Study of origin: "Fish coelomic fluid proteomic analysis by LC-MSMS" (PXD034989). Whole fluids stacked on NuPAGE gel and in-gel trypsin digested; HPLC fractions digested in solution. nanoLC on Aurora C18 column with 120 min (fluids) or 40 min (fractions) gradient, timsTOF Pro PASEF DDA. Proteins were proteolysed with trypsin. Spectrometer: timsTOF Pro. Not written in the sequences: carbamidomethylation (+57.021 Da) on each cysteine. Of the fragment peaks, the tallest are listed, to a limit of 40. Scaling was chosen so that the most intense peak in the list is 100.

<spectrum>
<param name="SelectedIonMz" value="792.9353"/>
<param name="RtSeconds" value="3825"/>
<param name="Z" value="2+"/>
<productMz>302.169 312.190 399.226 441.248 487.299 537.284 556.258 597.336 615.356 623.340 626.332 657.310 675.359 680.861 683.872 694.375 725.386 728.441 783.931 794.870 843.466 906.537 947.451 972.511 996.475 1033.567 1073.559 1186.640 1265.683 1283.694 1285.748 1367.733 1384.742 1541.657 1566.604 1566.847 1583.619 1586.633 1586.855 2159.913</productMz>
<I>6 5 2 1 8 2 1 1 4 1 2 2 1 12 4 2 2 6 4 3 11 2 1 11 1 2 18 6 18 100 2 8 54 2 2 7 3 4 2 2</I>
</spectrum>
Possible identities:
#1 TVTPLTEDLQAQIR (prob. 0.99)
Modified residues: none
Chemical formula: C68H117N19O24
Calculated monoisotopic mass: 1583.8519 Da
Explained intensity: 80%
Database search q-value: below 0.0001
Measured neutral mass: 1583.856 Da
Residues the ladder does not order: T1-V2, A11-R14
Ions assigned:
b3: 302.169
int TPL: 312.190
b4: 399.226
int LQAQ: 441.248
y4: 487.299
y9^2: 537.284
int PLTED: 556.258
y5: 615.356
y12-H2O^2: 683.872
y6: 728.441
p-H2O^2: 783.931
y7: 843.466
y8: 972.511
y9: 1073.559
y10: 1186.640
y11-H2O: 1265.683
y11: 1283.694
y12: 1384.742